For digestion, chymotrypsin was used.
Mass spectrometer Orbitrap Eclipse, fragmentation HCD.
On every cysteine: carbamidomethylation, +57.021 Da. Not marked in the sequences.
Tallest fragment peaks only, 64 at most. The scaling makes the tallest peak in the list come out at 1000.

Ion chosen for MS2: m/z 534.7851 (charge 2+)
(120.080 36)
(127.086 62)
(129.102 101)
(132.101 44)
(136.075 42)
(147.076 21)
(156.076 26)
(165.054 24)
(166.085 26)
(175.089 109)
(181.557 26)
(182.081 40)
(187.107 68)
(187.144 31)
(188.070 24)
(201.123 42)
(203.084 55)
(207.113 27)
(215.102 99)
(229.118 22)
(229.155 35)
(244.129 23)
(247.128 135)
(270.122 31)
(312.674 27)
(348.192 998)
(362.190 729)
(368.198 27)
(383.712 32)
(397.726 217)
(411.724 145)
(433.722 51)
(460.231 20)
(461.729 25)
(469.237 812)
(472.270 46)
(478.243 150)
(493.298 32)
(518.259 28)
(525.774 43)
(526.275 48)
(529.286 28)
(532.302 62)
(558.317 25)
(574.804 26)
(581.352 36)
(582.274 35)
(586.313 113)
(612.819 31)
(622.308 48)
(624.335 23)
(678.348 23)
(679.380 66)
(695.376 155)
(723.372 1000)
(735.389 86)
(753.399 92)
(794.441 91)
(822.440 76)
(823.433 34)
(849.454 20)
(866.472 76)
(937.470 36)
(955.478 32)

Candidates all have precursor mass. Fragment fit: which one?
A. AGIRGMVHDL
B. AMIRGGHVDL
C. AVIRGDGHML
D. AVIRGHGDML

Candidate B, AMIRGGHVDL. Totals of matched b and y ions: 7 for A, 13 for B, 3 for C and 3 for D.

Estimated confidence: confident
Interpreted peaks: [(132.101, "y(1)"), (175.089, "a(2)"), (187.107, "internal-VD-CO"), (203.084, "b(2)"), (215.102, "internal-VD"), (229.118, "y(2)-H2O"), (247.128, "y(2)"), (362.190, "b(7) 2+"), (368.198, "y(7)-H2O 2+"), (411.724, "b(8) 2+"), (460.231, "b(9)-H2O 2+"), (469.237, "b(9) 2+"), (472.270, "b(4)"), (525.774, "precursor-H2O 2+"), (526.275, "precursor-NH3 2+"), (529.286, "b(5)"), (558.317, "a(6)"), (586.313, "b(6)"), (695.376, "a(7)"), (723.372, "b(7)"), (735.389, "y(7)-H2O"), (753.399, "y(7)"), (794.441, "a(8)"), (822.440, "b(8)"), (849.454, "y(8)-NH3"), (937.470, "b(9)")]